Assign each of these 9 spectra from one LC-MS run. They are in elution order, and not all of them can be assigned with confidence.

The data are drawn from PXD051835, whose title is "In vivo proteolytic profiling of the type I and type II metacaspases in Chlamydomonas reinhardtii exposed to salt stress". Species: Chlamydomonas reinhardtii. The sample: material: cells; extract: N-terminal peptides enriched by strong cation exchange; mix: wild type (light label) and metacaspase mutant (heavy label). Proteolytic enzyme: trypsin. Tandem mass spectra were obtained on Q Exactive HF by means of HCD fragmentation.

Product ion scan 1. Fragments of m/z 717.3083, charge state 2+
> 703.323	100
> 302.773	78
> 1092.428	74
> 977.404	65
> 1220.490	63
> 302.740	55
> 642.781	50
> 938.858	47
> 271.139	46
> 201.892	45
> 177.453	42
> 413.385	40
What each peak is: y9 at 977.404; y10 at 1092.428; y12 at 1220.490; b4 at 271.139
What it could be:
- AAAGADSADEEAEAR - highly likely
Monoisotopic mass: 1432.6066 Da

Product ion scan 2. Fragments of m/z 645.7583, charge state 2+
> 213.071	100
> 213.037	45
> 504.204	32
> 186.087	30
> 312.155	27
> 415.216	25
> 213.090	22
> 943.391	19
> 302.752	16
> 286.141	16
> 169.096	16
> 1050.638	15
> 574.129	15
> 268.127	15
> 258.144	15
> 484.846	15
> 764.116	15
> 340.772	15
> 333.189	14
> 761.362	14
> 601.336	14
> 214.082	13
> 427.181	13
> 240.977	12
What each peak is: none
What it could be: no confident match

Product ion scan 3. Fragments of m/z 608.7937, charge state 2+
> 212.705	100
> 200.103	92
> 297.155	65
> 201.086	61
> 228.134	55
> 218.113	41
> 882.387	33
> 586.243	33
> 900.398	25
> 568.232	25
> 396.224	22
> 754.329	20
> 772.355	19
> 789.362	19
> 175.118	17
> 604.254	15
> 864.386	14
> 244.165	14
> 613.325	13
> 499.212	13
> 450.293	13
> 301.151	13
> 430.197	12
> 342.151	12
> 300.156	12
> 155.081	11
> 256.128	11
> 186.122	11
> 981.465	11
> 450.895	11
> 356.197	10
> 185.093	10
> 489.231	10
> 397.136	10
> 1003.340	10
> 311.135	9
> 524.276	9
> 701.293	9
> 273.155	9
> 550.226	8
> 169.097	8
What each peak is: y2 at 218.113; y6 at 613.325; b3 at 200.103; b4 at 301.151; b5 at 430.197; b7 at 604.254; b9 at 772.355; b10 at 900.398; y2-NH3 at 201.086; y3-NH3 at 300.156; b6-H2O at 499.212; b7-H2O at 586.243; b9-H2O at 754.329; b10-H2O at 882.387; b11-H2O at 981.465; a4 at 273.155; int. PA at 169.097; int. SP at 185.093; int. QV at 228.134; int. SPA at 256.128; int. PAQ at 297.155; int. PAQV at 396.224
What it could be:
- AAGTESSPAQVQA - highly likely
Monoisotopic mass: 1215.5731 Da

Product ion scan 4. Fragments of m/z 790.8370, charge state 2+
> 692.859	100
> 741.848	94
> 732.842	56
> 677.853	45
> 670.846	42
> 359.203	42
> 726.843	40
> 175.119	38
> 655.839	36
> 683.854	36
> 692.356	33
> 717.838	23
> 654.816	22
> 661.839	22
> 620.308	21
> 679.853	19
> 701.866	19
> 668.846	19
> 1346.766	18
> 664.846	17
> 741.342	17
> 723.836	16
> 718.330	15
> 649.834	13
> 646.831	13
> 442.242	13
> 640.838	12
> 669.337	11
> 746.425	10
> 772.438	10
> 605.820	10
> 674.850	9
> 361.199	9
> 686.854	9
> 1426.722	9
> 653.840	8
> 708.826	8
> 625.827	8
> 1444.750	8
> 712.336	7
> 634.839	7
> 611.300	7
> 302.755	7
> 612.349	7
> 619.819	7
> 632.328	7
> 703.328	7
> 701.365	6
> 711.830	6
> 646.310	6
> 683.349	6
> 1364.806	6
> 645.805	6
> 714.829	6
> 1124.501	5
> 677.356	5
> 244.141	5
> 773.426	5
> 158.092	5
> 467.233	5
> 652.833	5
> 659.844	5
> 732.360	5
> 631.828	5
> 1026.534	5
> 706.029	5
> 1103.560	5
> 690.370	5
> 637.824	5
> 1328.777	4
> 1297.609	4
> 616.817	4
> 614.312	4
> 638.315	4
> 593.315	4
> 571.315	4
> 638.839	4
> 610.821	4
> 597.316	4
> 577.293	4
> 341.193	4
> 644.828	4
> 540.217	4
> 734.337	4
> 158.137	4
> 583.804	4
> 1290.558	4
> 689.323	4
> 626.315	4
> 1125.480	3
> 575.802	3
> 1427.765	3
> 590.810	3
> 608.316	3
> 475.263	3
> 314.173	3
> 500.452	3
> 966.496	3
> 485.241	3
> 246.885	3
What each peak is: none
What it could be: no peptide assigned

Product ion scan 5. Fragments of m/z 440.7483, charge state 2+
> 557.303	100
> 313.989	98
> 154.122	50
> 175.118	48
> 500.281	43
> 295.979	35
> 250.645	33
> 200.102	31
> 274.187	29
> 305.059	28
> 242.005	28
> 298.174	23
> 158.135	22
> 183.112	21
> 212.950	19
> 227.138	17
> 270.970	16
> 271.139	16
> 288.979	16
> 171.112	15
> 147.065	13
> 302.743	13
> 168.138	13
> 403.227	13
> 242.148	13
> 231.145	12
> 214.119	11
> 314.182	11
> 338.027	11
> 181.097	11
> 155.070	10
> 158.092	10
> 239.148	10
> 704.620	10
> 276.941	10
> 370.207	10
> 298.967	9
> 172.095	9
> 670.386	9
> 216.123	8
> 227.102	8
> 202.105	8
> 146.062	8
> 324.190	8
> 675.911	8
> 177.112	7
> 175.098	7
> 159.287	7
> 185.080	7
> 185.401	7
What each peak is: y1 at 175.118; y2 at 274.187; y3 at 403.227; y4 at 500.281; y4++ at 250.645; y5 at 557.303; y6 at 670.386; b3 at 324.190; y1-NH3 at 158.092; a2 at 183.112
What it could be:
- (-17.03)-QVLGPEVR - highly likely
Monoisotopic mass: 879.4814 Da

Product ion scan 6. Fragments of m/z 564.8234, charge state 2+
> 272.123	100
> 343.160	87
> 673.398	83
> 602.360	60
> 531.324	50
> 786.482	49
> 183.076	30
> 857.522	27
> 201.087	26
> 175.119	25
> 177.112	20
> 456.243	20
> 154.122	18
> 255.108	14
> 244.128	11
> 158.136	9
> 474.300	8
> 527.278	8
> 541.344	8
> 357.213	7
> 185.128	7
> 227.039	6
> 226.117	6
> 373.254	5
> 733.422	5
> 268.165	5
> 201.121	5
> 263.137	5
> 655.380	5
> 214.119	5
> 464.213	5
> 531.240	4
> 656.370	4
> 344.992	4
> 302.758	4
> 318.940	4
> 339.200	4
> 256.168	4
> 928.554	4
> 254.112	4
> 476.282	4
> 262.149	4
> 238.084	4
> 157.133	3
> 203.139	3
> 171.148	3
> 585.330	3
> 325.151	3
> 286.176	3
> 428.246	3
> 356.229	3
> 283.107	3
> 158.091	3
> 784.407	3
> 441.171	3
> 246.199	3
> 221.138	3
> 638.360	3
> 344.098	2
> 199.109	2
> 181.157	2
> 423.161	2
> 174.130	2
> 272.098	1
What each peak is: y1 at 175.119; y6 at 673.398; y7 at 786.482; y8 at 857.522; y9 at 928.554; b2 at 201.087; b3 at 272.123; b4 at 343.160; b5 at 456.243; y1-NH3 at 158.091; y6-H2O at 655.380; y6-NH3 at 656.370; b2-H2O at 183.076; b3-H2O at 254.112; b4-H2O at 325.151; a3 at 244.128; a5 at 428.246; int. AL-CO at 157.133; int. AL at 185.128; int. AAA at 214.119
What it could be:
- EAAALEKAVAR - highly likely
Monoisotopic mass: 1127.6299 Da

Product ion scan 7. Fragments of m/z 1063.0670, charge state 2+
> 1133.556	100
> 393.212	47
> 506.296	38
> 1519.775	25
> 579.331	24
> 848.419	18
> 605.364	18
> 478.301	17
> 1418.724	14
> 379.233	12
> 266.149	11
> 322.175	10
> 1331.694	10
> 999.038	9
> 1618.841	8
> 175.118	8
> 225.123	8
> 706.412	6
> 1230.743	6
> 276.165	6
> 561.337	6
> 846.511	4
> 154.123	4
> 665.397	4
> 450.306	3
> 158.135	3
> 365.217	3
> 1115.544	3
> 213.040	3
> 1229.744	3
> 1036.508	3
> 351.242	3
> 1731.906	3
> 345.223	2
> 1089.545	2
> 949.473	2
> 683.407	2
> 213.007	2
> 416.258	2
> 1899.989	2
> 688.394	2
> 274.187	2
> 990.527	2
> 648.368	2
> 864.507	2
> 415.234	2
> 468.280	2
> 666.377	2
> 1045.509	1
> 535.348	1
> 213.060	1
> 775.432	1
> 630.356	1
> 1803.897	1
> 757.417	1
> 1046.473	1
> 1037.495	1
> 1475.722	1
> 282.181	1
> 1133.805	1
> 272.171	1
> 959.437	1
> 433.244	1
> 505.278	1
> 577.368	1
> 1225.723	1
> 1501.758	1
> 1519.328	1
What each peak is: none
What it could be: unassigned

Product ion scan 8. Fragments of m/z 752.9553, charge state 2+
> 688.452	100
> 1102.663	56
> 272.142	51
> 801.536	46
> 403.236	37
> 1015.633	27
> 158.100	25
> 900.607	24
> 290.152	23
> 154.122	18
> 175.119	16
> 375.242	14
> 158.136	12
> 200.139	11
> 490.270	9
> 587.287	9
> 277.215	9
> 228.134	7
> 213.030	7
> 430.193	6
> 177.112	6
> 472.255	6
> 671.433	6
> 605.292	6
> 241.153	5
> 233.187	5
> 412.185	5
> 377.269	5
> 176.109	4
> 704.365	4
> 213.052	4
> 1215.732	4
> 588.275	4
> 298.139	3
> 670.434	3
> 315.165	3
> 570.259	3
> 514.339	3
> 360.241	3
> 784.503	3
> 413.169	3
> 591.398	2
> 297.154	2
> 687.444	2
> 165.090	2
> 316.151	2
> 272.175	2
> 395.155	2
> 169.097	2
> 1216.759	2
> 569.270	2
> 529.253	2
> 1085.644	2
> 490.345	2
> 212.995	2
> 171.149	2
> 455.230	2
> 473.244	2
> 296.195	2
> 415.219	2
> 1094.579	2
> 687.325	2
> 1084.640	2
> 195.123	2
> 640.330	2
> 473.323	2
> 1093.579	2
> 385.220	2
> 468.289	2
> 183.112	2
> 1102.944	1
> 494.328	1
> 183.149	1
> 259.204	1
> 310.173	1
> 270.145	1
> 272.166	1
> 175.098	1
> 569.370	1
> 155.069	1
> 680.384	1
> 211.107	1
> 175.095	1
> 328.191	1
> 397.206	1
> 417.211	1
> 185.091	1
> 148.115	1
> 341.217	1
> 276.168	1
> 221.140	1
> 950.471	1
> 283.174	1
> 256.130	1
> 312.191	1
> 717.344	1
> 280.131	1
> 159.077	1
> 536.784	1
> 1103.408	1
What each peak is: none
What it could be: no peptide assigned

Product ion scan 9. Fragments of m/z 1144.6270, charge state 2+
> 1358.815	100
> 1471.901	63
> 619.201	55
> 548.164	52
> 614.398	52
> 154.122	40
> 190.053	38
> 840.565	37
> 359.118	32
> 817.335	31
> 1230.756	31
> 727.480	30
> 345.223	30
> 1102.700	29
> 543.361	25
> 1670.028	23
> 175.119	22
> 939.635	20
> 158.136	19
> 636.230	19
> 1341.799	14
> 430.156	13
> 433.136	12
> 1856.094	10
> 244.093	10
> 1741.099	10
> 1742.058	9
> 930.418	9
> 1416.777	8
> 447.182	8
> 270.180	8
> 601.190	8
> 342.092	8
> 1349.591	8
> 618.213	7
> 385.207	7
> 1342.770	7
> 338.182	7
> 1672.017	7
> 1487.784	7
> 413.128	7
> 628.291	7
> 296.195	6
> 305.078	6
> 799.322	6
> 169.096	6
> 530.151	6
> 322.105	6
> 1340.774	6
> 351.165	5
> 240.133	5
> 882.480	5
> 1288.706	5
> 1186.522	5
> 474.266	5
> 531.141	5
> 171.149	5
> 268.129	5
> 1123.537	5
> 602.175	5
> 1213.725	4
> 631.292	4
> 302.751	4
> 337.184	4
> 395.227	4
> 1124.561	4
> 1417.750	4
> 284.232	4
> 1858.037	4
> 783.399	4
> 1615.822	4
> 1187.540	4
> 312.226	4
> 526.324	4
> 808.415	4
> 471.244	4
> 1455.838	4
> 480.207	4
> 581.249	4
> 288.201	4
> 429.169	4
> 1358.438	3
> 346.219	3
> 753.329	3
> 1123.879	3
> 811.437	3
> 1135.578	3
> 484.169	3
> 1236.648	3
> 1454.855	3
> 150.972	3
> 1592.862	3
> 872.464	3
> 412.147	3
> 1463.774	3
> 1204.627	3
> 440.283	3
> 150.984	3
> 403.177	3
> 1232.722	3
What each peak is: none
What it could be: not identified